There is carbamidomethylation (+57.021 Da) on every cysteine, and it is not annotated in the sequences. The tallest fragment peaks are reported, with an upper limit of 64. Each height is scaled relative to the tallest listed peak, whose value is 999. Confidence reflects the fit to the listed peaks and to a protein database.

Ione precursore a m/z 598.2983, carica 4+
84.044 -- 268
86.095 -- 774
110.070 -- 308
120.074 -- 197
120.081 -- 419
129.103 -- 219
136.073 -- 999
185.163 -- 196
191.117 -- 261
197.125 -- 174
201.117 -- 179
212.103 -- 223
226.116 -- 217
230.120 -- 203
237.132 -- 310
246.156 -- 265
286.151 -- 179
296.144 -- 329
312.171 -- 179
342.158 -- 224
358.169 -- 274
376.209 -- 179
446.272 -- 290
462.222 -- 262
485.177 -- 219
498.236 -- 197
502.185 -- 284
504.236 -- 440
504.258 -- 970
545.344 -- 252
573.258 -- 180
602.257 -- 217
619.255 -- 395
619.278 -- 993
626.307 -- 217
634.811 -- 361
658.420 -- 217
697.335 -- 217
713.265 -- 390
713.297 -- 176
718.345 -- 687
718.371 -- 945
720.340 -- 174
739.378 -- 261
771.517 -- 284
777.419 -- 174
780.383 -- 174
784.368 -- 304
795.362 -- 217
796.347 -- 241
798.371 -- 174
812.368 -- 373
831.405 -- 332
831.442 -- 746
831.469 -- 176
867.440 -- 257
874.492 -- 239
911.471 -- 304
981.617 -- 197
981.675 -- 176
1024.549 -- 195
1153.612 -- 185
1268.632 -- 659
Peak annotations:
- 504.258: y4
- 619.278: y5 +D
- 718.345: y6 +V
- 831.442: y7 +I
- 697.335: b7
- 798.371: b8 +T
- 911.471: b9 +L
- 1024.549: b10 +L
- 1153.612: b11 +E
- 1268.632: b12 +D
- 634.811: b12++
- 780.383: b14++ +YQ
- 286.151: y2-NH3
- 602.257: y5-NH3
- 626.307: b12-NH3++
- 212.103: int. TQ-H2O
- 230.120: int. TQ
- 296.144: int. TGH
- 358.169: int. LED
- 84.044: imm(E-H2O)
- 86.095: imm(L/I)
- 110.070: imm(H)
- 136.073: imm(Y)
Candidates:
- TATQTGHTLLEDYQIVDNSQR	99%
Chemical formula: C100H160N30O38; Error: +5.5 ppm; Bond coverage: 10 of 20; Protein: Spartin (SPART, Q8N0X7); Protein positions: 616-636; Species: Homo sapiens; Residues the ladder does not order: T1-H7, Y13-Q14, N18-R21

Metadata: Sample: Homo sapiens. The sample was digested using trypsin. Instrument = TripleTOF 5600.